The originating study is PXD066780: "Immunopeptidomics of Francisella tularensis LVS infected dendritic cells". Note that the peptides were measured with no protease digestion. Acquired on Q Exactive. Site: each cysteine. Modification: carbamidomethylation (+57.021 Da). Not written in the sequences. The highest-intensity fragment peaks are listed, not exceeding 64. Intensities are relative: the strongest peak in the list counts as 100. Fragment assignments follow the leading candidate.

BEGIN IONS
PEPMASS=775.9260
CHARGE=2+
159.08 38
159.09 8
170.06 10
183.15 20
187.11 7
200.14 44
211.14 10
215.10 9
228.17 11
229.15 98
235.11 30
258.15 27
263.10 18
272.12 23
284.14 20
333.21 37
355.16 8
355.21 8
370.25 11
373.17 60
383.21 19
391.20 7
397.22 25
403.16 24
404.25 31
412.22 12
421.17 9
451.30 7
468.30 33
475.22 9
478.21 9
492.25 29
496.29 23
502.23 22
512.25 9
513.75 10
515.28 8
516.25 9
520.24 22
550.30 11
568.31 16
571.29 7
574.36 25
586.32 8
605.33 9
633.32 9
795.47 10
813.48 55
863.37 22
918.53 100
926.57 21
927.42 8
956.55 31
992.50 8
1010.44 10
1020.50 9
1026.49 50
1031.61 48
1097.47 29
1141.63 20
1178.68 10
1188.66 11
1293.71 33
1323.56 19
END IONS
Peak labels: y3 +KVS 333.21; y4 +A 404.25; y6 +GL 574.36; y10 918.53; y11 +I 1031.61; y12 +F 1178.68; y13 +D 1293.71; b2 +TG 159.08; b3 +V 258.15; b4 +D 373.17; b5 +F 520.24; b6 +I 633.32; y2-H2O 187.11; b4-H2O 355.16; b5-H2O 502.23; a5 492.25; a6 605.33; int. GVD 272.12; int. GLAK 370.25
Candidates, best first: {"TGVDFIGSTVGLAKVS": "99%"}
Molecular formula: C69H115N17O23; Calculated mass: 1549.8352 Da; Explained intensity: 39%; Bond coverage: 8 of 15; Measured neutral mass: 1549.837 Da